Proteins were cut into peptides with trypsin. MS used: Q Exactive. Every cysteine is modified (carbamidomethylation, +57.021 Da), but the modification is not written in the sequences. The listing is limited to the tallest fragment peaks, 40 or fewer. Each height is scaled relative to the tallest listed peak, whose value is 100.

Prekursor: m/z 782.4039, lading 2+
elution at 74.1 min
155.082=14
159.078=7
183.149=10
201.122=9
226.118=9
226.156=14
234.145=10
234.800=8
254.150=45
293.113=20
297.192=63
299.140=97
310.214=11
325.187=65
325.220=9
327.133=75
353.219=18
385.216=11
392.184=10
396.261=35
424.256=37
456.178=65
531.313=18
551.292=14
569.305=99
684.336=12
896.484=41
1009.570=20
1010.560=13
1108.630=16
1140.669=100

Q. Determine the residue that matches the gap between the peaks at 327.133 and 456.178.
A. For a gap of 129.045, the match is glutamate (E), with residue mass 129.043.

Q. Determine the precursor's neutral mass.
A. 1562.793 Da, which is the difference m/z − 1.00728 multiplied by 2.

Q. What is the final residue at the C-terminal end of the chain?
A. Lysine, written K.

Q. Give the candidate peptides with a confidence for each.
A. YYEVILVDPSHTK
Reliability: secure, 99%
Alternatives: none

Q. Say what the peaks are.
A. 293.113 internal YE; 299.140 a2; 327.133 b2; 385.216 y3; 392.184 internal YEV; 456.178 b3; 551.292 y5-18; 569.305 y5; 684.336 y6; 896.484 y8; 1009.570 y9; 1108.630 y10

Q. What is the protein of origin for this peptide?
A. Ribosomal protein L15 (RL15, B8BS57, Thalassiosira pseudonana), residues 129 to 141.

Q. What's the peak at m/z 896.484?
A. The ion observed at m/z 896.484 is y8. It represents the last 8 residues (LVDPSHTK), charge 1+.

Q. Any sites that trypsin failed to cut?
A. Zero missed sites.